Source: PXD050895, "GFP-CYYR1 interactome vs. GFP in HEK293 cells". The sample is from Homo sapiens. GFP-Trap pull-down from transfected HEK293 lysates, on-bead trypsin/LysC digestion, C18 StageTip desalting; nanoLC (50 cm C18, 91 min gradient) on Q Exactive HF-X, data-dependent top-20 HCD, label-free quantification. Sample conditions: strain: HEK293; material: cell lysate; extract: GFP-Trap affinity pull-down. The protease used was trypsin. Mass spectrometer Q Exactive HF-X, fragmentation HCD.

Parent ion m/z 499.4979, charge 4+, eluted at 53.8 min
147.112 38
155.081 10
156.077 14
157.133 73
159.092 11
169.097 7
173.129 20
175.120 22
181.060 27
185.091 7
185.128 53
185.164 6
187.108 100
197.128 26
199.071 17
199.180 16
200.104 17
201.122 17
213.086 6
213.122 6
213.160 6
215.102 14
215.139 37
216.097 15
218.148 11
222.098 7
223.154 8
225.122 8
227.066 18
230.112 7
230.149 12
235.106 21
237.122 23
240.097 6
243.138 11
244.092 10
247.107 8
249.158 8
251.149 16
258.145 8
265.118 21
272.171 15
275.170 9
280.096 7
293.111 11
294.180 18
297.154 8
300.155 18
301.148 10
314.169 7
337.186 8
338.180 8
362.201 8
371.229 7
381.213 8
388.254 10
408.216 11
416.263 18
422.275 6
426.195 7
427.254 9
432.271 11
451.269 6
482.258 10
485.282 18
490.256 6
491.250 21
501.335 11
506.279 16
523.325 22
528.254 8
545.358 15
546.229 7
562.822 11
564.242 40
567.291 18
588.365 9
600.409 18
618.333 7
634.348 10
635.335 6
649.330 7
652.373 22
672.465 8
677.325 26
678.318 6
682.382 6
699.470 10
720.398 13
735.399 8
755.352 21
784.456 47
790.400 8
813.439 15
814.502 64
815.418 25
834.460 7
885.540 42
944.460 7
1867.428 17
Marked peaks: [(147.112, "y1 +K"), (294.180, "y2 +F"), (422.275, "y3 +K"), (523.325, "y4 +T"), (652.373, "y5 +E"), (815.418, "y6 +Y"), (408.216, "y6++"), (944.460, "y7 +E"), (634.348, "y5-H2O"), (635.335, "y5-NH3"), (528.254, "y8-H2O++"), (227.066, "b2-H2O"), (564.242, "b5-H2O"), (677.325, "b6-H2O"), (790.400, "b7-H2O")]
Proposed sequence: EDSIHILNEEYETKFK
Conf.: 90%
Formula: C89H135N21O31
Theoretical neutral mass: 1993.9633 Da
Intensity explained: 17%
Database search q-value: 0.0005
Source protein: Golgin subfamily A member 4 (GOLGA4, Q13439)